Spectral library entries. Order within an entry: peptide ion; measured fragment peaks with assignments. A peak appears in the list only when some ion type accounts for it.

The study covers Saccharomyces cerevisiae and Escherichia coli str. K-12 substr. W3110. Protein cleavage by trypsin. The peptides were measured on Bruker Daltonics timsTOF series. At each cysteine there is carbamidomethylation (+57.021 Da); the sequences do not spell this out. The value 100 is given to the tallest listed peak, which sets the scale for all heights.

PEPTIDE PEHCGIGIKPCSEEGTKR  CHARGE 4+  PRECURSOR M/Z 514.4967
291.116	9 (b5^2+)
298.097	9 (int HC)
461.280	32 (y4)
474.166	18 (int PCSE)
532.246	42 (y9^2+)
563.206	11 (b5-H2O)
573.296	15 (y5-NH3)
581.206	41 (b5)
590.326	51 (y5)
701.355	11 (y6-H2O)
719.369	18 (y6)
723.322	9 (a7)
751.318	36 (b7)
757.400	10 (y14-H2O^2+)
788.401	14 (y7-H2O)
806.399	49 (y7)
836.407	20 (a8)
864.408	24 (b8)
948.424	9 (y8-H2O)
966.423	31 (y8)
1046.463	42 (y9-NH3)
1063.481	100 (y9)
1173.567	15 (y10-H2O)
Estimated probability: 99%

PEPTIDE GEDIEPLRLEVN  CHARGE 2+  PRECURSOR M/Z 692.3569
302.096	13 (b3)
526.217	7 (b5-H2O)
613.325	8 (y5-NH3)
823.464	9 (y7-NH3)
840.491	100 (y7)
910.454	5 (b8)
969.534	39 (y8)
1152.583	16 (b10)
1251.652	14 (b11)
Estimated probability: 99%